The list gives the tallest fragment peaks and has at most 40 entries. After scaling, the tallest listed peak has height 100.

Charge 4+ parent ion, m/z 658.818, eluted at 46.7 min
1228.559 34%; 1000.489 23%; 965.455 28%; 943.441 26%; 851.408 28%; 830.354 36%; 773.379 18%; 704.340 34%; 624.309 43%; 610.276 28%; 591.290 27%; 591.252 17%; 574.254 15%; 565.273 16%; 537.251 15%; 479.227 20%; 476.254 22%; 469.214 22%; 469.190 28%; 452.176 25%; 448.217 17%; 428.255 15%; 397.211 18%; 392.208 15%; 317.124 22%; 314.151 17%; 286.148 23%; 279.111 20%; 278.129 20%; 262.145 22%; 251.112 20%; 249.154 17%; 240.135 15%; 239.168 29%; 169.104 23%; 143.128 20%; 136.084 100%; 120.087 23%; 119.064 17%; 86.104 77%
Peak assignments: [(476.25, "y4"), (591.29, "y5 +D"), (704.34, "y6 +I"), (851.41, "y7 +F"), (965.46, "y8 +N"), (610.28, "b5"), (830.35, "b7 +YG"), (943.44, "b8 +L"), (1000.49, "b9 +G"), (1228.56, "b11 +ID"), (574.25, "y5-NH3"), (479.23, "NNHL internal")]
ID: MNNHLYGLGIDYLYNFIDNSQK
Probability: 0.90
Mods: none
Formula: C119H174N30O36S
Explained intensity: 31%
Bond coverage: 10 of 21
Precursor neutral mass: 2631.243 Da

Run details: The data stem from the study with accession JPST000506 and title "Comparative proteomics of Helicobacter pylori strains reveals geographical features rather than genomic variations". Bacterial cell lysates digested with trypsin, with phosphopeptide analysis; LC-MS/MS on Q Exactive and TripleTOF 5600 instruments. Sample details: organism: Helicobacter pylori. The protein sample was treated with trypsin for digestion.